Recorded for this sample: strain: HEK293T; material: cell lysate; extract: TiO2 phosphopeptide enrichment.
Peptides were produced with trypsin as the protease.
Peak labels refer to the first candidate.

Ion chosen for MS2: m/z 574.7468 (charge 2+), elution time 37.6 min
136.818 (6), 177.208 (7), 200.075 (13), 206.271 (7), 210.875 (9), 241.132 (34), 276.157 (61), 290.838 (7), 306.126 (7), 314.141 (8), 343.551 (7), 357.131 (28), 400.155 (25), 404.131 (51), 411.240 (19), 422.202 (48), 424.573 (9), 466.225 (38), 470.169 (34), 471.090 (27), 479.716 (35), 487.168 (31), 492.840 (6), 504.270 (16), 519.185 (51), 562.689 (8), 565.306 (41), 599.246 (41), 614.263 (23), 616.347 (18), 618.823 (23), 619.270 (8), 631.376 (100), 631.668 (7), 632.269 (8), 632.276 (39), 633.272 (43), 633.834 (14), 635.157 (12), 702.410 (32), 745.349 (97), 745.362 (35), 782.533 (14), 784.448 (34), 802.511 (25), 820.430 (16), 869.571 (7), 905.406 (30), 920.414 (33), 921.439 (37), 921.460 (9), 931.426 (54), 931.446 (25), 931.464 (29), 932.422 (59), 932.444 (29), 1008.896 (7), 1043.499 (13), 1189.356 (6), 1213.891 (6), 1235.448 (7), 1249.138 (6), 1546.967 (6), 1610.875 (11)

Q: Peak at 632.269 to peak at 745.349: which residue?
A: They sit 113.080 apart, and that matches leucine or isoleucine (L/I) (residue mass 113.084).

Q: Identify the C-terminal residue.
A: Lysine, K.

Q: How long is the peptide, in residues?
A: It contains 8 residues.

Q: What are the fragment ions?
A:
| m/z | ion |
|---|---|
| 276.157 | y_2 |
| 519.185 | y_3 |
| 632.269 | y_4 |
| 745.349 | y_5 |
| 931.426 | y_6 |
| 466.225 | y_6^2+ |
| 404.131 | b_3 |
| 614.263 | y_4-H2O |
| 599.246 | int(ILY(+79.97)E) |
| 932.422 | y_6 M+1 |

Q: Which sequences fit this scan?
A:
  GC(+57.02)WILY(+79.97)EK	98%

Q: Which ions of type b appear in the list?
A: b3.

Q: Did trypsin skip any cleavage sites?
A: No, none.

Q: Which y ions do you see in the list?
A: y2, y3, y4, y5 and y6.

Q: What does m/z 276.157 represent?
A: The ion at m/z 276.157 is y_2, corresponding to the last 2 residues (EK), charge 1+.